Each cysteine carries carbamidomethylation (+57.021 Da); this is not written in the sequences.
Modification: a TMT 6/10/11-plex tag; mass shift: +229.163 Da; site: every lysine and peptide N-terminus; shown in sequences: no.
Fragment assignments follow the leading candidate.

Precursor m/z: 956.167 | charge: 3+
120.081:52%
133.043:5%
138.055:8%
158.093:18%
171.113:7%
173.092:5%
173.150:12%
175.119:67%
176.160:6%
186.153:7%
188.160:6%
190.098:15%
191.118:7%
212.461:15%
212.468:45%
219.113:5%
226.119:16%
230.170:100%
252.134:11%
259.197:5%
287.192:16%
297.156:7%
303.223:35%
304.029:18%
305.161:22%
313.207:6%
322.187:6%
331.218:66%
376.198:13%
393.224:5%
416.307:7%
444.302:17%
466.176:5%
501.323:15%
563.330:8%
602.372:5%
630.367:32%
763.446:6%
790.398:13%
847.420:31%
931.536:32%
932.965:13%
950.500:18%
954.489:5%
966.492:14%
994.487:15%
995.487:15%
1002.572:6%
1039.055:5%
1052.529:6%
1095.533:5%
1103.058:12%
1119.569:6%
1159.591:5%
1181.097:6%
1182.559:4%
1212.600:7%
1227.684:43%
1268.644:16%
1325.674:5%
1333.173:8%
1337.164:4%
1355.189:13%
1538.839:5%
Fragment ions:
m/z 120.08: Imm-F
m/z 133.04: Imm-C(cam)
m/z 158.09: y1-NH3
m/z 171.11: int(LG)
m/z 173.09: int(TA)
m/z 175.12: y1
m/z 191.12: int(AF-CO)
m/z 219.11: int(AF)
m/z 226.12: int(PQ)
m/z 230.17: whole tag
m/z 297.16: int(PQA)
m/z 303.22: a1
m/z 305.16: y2-NH3
m/z 322.19: y2
m/z 331.22: b1
m/z 376.20: y3-NH3
m/z 393.22: y3
m/z 416.31: a2
m/z 444.30: b2
m/z 466.18: int(CGFT)
m/z 501.32: b3
m/z 563.33: y5
m/z 602.37: a4
m/z 630.37: b4
m/z 763.45: y7
m/z 790.40: b5
m/z 847.42: b6
m/z 931.54: y9
m/z 932.97: b15^2+
m/z 966.49: a7
m/z 994.49: b7
m/z 995.49: b7 13C
m/z 1002.57: y10
m/z 1039.06: y20^2+
m/z 1052.53: b18^2+
m/z 1095.53: b8
m/z 1181.10: b21^2+
m/z 1182.56: b9
m/z 1227.68: y12
m/z 1268.64: y24^2+
m/z 1538.84: y15-NH3
What it could be:
  TLGECGFTSQ[+0.9840]TARPQAPATVGLAFR (confidence 0.55)
  TLGECGFTSQTARPQAPATVGLAFR via the M+1 peak (confidence 0.35)
The extra dalton could be deamidation or an isotope peak.
Protein's organism: Mus musculus

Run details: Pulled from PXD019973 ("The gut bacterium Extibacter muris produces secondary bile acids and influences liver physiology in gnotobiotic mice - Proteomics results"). Sample source (organism): Mus musculus. Experimental condition: material: liver. The protein sample was treated with trypsin for digestion. Instrument: Q Exactive HF.